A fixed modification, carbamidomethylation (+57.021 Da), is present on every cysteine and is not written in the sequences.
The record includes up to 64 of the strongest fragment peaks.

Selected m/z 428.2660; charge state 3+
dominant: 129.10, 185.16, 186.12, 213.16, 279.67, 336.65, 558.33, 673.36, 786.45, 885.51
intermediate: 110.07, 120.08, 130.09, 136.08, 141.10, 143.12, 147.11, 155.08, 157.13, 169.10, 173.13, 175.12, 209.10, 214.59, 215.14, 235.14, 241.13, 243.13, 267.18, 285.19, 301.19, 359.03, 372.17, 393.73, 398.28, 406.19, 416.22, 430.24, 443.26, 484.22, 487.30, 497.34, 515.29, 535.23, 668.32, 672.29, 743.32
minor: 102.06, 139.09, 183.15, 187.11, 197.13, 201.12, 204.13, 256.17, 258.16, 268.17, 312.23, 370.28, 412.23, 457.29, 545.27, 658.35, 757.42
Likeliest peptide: GKVIVLDTRPGK
Probability correct: 0.99
Mods: none
Chemical formula: C57H103N17O16
Calculated mass: 1281.7769 Da
Bond coverage: 10 of 11
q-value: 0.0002
Observed mass: 1281.776 Da
Residues the ladder does not order: G1-K2
Identified fragments: 129.10 y1-H2O, 558.33 y5, 786.45 y7, 673.36 y6, 186.12 b2, 885.51 y8, 279.67 y5²⁺, 147.11 y1, 285.19 b3, 267.18 b3-H2O, 130.09 y1-NH3, 301.19 y3, 398.28 b4, 169.10 b2-NH3, 443.26 y8²⁺, 497.34 b5, 393.73 y7²⁺, 312.23 int(VIV), 268.17 b3-NH3, 412.23 int(TRPG), 457.29 y4, 370.28 a4, 204.13 y2, 187.11 y2-NH3

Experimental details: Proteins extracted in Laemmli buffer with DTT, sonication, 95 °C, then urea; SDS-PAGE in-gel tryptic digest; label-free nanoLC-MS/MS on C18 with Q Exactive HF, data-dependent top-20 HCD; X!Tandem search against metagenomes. Conditions of this sample: organism: microbial mat metagenome (Epsilon- and Gammaproteobacteria); material: filamentous microbial biofilm; setting: shallow-water marine gas vent, about 3 m depth; extract: total protein, Laemmli buffer and urea, in-gel trypsin digest; method: label-free nanoLC-MS/MS, C18, Q Exactive HF, data-dependent acquisition. Protein cleavage by trypsin.